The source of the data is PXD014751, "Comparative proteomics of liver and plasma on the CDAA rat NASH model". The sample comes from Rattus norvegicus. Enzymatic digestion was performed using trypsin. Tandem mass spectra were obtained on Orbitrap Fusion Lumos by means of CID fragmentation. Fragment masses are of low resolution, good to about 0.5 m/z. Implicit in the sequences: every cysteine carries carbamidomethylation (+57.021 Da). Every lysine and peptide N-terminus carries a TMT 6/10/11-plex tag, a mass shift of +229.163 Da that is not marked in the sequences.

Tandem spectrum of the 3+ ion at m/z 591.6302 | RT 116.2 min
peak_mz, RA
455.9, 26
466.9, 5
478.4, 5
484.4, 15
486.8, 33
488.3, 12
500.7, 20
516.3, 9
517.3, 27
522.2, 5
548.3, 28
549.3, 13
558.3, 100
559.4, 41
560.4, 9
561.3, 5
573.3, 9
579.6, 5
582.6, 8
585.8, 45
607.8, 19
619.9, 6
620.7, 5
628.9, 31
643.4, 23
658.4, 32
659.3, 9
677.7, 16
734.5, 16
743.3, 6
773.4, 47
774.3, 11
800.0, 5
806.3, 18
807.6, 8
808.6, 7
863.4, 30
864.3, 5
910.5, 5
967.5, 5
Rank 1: ATDCEGHDVASLLR 99%
PTMs: only the fixed ones
Formula: C70[13C]4H122N21[15N]O26S
Theoretical neutral mass: 1771.8726 Da
Bond coverage: 9 of 13
From protein: Hexokinase-1 (Hk1, P05708)
Residues: 625-638
Protein's organism: Rattus norvegicus
Fragment ions:
* 558.3 = b8++
* 773.4 = y7
* 585.8 = p-H2O+++
* 559.4 = y5
* 658.4 = y6
* 628.9 = y11++
* 863.4 = b6
* 517.3 = b3
* 455.9 = y8++
* 643.4 = b10++
* 500.7 = b7++
* 607.8 = b9++
* 806.3 = b5
* 734.5 = b12-H2O++
* 484.4 = y9++
* 488.3 = y4
* 774.3 = y7 M+1
* 560.4 = y5 M+1
* 619.9 = y11-H2O++
* 743.3 = b12++
* 800.0 = b13++
* 910.5 = y8
* 864.3 = b6 M+1
* 967.5 = y9